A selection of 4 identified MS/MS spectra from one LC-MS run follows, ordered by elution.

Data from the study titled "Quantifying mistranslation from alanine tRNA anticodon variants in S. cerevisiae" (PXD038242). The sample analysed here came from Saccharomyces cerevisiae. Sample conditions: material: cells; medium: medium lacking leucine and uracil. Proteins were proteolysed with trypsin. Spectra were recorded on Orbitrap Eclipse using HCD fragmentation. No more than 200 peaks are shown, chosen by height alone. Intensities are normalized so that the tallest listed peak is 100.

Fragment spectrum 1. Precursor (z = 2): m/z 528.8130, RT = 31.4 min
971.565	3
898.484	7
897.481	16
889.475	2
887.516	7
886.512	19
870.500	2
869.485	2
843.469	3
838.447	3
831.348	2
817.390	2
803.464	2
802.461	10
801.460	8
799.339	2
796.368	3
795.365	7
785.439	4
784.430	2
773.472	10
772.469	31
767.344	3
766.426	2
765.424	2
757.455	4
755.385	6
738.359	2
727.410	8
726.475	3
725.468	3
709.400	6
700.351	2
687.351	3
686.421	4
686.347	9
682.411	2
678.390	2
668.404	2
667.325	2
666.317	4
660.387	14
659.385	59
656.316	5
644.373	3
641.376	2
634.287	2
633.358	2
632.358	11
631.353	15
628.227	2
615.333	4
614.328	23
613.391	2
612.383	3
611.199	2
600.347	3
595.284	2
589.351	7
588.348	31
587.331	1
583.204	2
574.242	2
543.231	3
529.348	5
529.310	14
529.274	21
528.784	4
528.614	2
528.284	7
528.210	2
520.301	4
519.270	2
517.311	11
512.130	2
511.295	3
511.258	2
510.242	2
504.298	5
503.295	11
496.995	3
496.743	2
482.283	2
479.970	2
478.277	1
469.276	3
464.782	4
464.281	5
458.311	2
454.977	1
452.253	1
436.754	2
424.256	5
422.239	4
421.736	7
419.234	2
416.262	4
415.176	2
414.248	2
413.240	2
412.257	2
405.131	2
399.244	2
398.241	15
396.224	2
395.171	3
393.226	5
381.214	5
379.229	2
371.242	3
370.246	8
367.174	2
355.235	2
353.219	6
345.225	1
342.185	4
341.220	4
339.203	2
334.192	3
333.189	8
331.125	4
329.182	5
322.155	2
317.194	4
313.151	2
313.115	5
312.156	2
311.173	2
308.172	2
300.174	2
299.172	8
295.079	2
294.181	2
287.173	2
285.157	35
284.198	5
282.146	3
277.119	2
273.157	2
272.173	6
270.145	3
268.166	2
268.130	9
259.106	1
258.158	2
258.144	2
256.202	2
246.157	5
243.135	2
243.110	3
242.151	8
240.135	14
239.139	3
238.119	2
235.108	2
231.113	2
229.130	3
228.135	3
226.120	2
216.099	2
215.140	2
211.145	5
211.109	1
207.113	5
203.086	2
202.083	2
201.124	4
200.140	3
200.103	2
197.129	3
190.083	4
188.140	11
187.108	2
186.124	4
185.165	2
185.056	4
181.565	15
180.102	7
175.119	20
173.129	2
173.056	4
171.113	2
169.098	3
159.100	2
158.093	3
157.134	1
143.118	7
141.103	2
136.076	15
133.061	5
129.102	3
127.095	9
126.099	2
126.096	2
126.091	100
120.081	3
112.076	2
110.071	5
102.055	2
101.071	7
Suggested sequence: K(+42.01)NIAATVAAR 0.99
Calculated mass: 1055.6087 Da
Precursor error: +2.6 ppm
Bonds covered: 9 of 9
Source protein: Probable serine/threonine-protein kinase HSL1 (HSL1, P34244)
Protein positions: 654-663
Species: Saccharomyces cerevisiae
Residues whose order the peaks leave open: none
Matched peaks: 126.091 immonium K(ac)-17, 127.095 immonium K(ac)-17 13C, 143.118 a1, 158.093 y1-17, 175.119 y1, 229.130 y2-17, 242.151 int VAA, 246.157 y2, 268.130 b2-17, 285.157 b2, 299.172 int NIA, 300.174 int NIA 13C, 317.194 y3, 370.246 a3, 381.214 b3-17, 398.241 b3, 399.244 b3 13C, 416.262 y4, 452.253 b4-17, 469.276 b4, 517.311 y5, 520.301 precursor-17(2+), 588.348 y6, 589.351 y6 13C, 659.385 y7, 660.387 y7 13C, 772.469 y8, 773.472 y8 13C, 869.485 y9-17, 886.512 y9, 887.516 y9 13C

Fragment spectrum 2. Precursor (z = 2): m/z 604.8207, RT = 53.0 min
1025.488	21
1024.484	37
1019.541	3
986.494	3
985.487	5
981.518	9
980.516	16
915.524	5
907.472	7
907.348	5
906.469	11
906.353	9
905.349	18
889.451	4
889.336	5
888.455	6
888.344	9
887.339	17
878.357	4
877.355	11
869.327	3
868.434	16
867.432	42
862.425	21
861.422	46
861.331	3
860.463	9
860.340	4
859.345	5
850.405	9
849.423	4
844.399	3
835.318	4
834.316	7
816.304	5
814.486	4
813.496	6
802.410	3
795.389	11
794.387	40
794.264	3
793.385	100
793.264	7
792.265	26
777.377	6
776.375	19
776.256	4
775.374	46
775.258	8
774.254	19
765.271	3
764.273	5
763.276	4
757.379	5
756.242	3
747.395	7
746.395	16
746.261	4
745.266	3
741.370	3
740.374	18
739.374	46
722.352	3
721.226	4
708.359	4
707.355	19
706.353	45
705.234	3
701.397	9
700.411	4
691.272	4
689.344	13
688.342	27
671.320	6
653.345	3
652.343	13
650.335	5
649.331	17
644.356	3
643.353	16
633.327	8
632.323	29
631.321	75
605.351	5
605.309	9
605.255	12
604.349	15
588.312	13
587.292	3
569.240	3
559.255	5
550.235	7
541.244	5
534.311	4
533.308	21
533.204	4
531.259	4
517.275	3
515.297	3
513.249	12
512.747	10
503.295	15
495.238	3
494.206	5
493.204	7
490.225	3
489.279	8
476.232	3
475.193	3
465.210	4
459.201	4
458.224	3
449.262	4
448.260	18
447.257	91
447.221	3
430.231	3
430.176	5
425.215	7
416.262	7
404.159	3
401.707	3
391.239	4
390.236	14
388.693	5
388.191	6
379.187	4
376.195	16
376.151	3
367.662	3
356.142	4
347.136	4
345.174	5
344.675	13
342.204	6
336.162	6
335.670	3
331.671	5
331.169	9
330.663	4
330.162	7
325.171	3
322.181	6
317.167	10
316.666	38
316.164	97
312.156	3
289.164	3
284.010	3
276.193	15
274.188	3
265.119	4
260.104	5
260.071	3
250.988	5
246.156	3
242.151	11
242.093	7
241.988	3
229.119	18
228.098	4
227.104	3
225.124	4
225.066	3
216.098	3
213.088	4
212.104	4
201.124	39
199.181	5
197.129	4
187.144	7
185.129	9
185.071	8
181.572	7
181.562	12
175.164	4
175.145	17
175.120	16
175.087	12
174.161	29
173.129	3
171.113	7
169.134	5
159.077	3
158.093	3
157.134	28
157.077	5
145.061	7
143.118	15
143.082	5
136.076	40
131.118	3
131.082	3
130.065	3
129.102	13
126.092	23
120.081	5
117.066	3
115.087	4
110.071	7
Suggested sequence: DIIQSYISNR 0.99
Calculated mass: 1207.6197 Da
Precursor error: +5.9 ppm
Bonds covered: 8 of 9
Source protein: Exocyst complex component SEC10 (SEC10, Q06245)
Protein positions: 845-854
Species: Saccharomyces cerevisiae
Residues whose order the peaks leave open: D1-I2
Matched peaks: 136.076 immonium Y, 158.093 y1-17, 175.120 y1, 201.124 a2, 229.119 b2, 289.164 y2, 342.204 b3, 376.195 y3, 425.215 y7-18(2+), 489.279 y4, 652.343 y5, 653.345 y5 13C, 722.352 y6-17, 739.374 y6, 740.374 y6 13C, 849.423 y7-18, 850.405 y7-17, 867.432 y7, 868.434 y7 13C, 980.516 y8, 981.518 y8 13C

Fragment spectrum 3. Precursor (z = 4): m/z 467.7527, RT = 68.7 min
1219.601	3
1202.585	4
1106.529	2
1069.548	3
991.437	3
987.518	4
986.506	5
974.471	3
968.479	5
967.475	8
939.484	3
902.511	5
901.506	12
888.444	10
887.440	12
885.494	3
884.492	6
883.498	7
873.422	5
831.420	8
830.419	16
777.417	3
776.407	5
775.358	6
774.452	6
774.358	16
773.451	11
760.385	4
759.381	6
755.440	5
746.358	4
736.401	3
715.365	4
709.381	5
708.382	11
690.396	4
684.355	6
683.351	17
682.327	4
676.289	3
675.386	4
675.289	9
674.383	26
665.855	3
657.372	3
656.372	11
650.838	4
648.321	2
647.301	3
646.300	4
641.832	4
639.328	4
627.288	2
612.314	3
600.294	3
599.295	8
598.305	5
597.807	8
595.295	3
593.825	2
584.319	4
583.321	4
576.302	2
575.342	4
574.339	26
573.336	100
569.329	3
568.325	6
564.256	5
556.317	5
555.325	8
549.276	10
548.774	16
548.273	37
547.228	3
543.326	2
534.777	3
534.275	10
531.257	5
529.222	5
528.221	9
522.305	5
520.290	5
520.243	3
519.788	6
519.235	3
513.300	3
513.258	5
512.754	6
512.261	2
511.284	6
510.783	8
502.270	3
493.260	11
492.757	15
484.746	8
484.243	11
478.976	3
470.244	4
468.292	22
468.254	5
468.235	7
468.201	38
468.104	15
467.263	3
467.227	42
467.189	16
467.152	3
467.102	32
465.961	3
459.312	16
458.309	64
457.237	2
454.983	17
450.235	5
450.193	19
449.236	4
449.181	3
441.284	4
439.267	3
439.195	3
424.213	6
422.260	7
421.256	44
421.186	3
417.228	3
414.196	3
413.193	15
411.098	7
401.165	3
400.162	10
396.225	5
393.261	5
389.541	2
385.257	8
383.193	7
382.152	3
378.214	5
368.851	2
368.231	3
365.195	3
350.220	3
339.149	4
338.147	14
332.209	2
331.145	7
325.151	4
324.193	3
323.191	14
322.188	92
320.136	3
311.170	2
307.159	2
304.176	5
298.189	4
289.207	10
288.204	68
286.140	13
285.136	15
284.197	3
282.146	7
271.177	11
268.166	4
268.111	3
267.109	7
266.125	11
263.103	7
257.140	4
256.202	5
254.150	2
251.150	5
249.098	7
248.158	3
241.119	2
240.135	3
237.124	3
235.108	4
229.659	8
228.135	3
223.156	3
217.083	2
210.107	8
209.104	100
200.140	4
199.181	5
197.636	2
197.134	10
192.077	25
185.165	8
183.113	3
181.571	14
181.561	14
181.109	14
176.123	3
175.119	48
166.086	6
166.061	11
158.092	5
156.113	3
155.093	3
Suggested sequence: AHLVFDFHQVTDK(+42.01)LR 0.99
Calculated mass: 1866.9741 Da
Precursor error: +4.1 ppm
Bonds covered: 13 of 14
Source protein: Adenylosuccinate synthetase (ADE12, P80210)
Protein positions: 103-117
Species: Saccharomyces cerevisiae
Residues whose order the peaks leave open: A1-H2
Matched peaks: 158.092 y1-17, 175.119 y1, 176.123 y1 13C, 181.109 a2, 200.140 int QV-28, 209.104 b2, 210.107 b2 13C, 217.083 int TD, 223.156 int HL-28, 228.135 int QV, 229.659 y3(2+), 235.108 int FD-28, 251.150 int HL, 256.202 int K(+42.01)L-28, 257.140 int FH-28, 263.103 int FD, 266.125 int HQ, 271.177 y2-17, 284.197 int K(+42.01)L, 285.136 int FH, 286.140 int DK(+42.01), 288.204 y2, 289.207 y2 13C, 304.176 b3-18, 322.188 b3, 323.191 b3 13C, 324.193 b3 13C2, 350.220 int HLV, 365.195 int HQV, 393.261 a4, 400.162 int DFH, 401.165 int DFH 13C, 413.193 int FHQ, 414.196 int FHQ 13C, 421.256 b4, 422.260 b4 13C, 441.284 y3-17, 458.309 y3, 459.312 y3 13C, 484.243 b8(2+), 484.746 b8(2+) 13C, 510.783 y8-18(2+), 511.284 y8-18(2+) 13C, 512.261 int FHQV, 519.788 y8(2+), 520.290 y8(2+) 13C, 528.221 int DFHQ, 529.222 int DFHQ 13C, 547.228 int FDFH, 548.273 b9(2+), 548.774 b9(2+) 13C, 549.276 b9(2+) 13C2, 555.325 y4-18, 568.325 b5, 569.329 b5 13C, 573.336 y4, 574.339 y4 13C, 575.342 y4 13C2, 597.807 b10(2+), 598.305 b10(2+) 13C, 639.328 b11-18(2+), 641.832 y10-18(2+), 650.838 y10(2+), 656.372 y5-18, 657.372 y5-18 13C, 674.383 y5, 675.386 y5 13C, 683.351 b6, 684.355 b6 13C, 715.365 y11-18(2+), 755.440 y6-18, 773.451 y6, 774.452 y6 13C, 830.419 b7, 831.420 b7 13C, 883.498 y7-18, 901.506 y7, 902.511 y7 13C, 939.484 a8, 967.475 b8, 968.479 b8 13C

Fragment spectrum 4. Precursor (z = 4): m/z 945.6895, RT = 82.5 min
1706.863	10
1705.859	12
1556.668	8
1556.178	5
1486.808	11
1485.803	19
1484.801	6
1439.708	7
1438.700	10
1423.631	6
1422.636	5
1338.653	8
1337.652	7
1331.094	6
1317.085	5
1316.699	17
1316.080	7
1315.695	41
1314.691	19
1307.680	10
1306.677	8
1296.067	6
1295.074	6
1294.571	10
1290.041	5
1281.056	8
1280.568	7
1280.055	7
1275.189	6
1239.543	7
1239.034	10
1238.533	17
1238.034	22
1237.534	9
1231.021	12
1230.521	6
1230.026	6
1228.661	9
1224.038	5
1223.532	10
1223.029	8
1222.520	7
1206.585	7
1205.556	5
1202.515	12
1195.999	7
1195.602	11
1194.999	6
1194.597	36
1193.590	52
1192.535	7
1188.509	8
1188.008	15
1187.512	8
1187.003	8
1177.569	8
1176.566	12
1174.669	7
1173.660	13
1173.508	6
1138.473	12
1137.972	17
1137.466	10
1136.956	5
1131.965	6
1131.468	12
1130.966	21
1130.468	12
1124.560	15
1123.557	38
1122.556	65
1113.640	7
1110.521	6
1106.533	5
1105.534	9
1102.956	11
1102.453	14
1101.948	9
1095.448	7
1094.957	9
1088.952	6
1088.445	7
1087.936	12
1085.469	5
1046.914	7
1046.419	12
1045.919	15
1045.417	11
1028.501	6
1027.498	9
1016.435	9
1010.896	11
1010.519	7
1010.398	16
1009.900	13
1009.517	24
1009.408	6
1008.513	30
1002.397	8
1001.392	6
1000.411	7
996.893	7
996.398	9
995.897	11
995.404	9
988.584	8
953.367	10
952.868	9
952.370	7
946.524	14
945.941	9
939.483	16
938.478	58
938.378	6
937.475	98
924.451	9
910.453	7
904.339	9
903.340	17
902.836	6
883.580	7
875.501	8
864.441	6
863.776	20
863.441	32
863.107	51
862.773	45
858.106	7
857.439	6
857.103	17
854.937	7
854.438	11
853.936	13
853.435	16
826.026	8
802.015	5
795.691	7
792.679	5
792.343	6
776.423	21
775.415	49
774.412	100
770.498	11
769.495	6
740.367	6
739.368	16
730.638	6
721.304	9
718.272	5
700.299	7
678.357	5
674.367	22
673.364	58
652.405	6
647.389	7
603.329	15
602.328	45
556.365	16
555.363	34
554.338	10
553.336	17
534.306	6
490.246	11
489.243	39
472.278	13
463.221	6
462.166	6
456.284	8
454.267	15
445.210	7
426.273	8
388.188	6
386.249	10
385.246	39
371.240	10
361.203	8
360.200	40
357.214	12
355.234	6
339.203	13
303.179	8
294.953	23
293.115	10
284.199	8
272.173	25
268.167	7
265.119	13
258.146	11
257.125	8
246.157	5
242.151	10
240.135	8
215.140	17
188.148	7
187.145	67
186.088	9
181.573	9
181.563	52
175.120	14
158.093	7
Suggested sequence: TLK(+42.01)SVVSC(+57.02)DIEC(+57.02)HFHNDTGC(+57.02)AIANAYTALEGGAR 0.90
Calculated mass: 3778.7138 Da
Precursor error: +4.0 ppm
Bonds covered: 16 of 33
Residues whose order the peaks leave open: T1-L2, V5-A21
Matched peaks: 158.093 y1-17, 175.120 y1, 186.088 int AN, 187.145 a2, 188.148 a2 13C, 215.140 b2, 240.135 int K(+42.01)S-18, 246.157 y2, 257.125 int ANA, 258.146 int K(+42.01)S, 265.119 int YT, 284.199 int LK(+42.01), 303.179 y3, 339.203 int K(+42.01)SV-18, 357.214 int K(+42.01)SV, 360.200 y4, 361.203 y4 13C, 385.246 b3, 386.249 b3 13C, 454.267 b4-18, 456.284 int K(+42.01)SVV, 462.166 int VSC(+57.02)D, 472.278 b4, 489.243 y5, 490.246 y5 13C, 553.336 b5-18, 554.338 b5-18 13C, 602.328 y6, 603.329 y6 13C, 652.405 b6-18, 673.364 y7, 674.367 y7 13C, 774.412 y8, 775.415 y8 13C, 776.423 y8 13C2, 937.475 y9, 938.478 y9 13C, 939.483 y9 13C2, 1008.513 y10, 1009.517 y10 13C, 1010.519 y10 13C2, 1105.534 y11-17, 1106.533 y11-17 13C, 1122.556 y11, 1123.557 y11 13C, 1124.560 y11 13C2, 1176.566 y12-17, 1177.569 y12-17 13C, 1193.590 y12, 1194.597 y12 13C, 1195.602 y12 13C2, 1237.534 b21(2+), 1238.034 b21(2+) 13C, 1238.533 b21(2+) 13C2, 1239.034 b21(2+) 13C3, 1306.677 y13, 1307.680 y13 13C, 1423.631 y26-17(2+)